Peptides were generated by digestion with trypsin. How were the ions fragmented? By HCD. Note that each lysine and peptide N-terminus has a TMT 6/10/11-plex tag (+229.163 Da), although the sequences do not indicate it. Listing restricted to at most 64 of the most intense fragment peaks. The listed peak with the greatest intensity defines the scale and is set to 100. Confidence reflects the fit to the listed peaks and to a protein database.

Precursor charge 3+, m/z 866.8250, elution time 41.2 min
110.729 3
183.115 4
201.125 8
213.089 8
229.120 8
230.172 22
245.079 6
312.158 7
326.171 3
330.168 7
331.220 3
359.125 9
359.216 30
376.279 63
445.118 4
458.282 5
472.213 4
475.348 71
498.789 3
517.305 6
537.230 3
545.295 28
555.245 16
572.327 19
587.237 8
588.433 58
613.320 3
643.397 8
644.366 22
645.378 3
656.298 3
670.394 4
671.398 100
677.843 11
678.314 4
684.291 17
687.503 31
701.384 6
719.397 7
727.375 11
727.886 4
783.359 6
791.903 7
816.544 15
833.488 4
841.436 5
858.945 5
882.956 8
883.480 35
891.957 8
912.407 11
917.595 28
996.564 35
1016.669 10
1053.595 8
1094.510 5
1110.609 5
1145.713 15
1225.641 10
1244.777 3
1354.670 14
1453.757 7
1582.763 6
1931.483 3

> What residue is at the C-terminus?
K (lysine).

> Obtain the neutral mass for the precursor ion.
2597.453 Da, found by subtracting 1.00728 from the m/z and multiplying the difference by 3.

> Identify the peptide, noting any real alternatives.
EVNVPDIGGDEVEVTEVLVK
Conf.: high

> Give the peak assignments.
376.279: y1; 475.348: y2; 588.433: y3; 687.503: y4; 816.544: y5; 917.595: y6; 1016.669: y7; 1145.713: y8; 1244.777: y9; 359.216: b1; 458.282: b2; 572.327: b3; 671.398: b4; 883.480: b6; 996.564: b7; 1053.595: b8; 1110.609: b9; 1225.641: b10; 1354.670: b11; 1453.757: b12; 331.220: a1; 183.115: int(VT-H2O); 201.125: int(VT); 213.089: int(PD); 229.120: int(DI); 245.079: int(DE); 312.158: int(VPD); 326.171: int(PDI); 330.168: int(EVT); 359.125: int(GGDE); 555.245: int(PDIGGD); 230.172: tag ion